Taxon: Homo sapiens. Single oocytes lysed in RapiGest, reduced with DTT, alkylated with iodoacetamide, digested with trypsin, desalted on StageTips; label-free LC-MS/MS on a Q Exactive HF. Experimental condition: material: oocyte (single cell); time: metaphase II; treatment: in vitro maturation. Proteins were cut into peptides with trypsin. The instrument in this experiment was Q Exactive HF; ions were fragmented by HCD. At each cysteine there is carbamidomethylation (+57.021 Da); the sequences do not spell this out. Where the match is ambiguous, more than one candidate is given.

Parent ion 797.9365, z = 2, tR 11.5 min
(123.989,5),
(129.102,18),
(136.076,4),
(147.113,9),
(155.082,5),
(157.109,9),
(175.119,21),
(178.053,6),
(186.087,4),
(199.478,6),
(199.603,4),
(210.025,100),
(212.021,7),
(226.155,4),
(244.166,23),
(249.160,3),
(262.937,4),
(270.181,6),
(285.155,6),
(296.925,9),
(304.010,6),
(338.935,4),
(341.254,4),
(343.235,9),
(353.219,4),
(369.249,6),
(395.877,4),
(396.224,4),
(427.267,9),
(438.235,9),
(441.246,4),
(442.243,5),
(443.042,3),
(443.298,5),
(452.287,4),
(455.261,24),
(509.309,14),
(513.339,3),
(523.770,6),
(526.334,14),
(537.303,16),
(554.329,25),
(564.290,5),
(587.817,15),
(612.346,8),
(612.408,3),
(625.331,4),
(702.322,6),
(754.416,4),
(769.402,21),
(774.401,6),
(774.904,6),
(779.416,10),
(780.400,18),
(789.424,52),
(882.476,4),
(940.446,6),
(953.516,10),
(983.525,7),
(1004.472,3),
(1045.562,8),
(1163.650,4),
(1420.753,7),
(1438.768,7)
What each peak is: y1 = 175.119, y9 = 983.525, y13 = 1438.768, b5 = 612.346, b7 = 754.416, b8 = 882.476, b9 = 953.516, b11 = 1163.650, b13 = 1420.753, y1-H2O = 157.109, y5-NH3 = 625.331, parent-NH3²⁺ = 789.424
Potential peptides:
  RQVVEAAQAPIQER	almost certain
Molecular formula: C67H115N23O22
Calculated mass: 1593.8587 Da
Error: -0.2 ppm
Explained intensity: 21%
Bond coverage: 7 of 13
Stretches of unproven order: Q2-E5, P10-I11, Q12-E13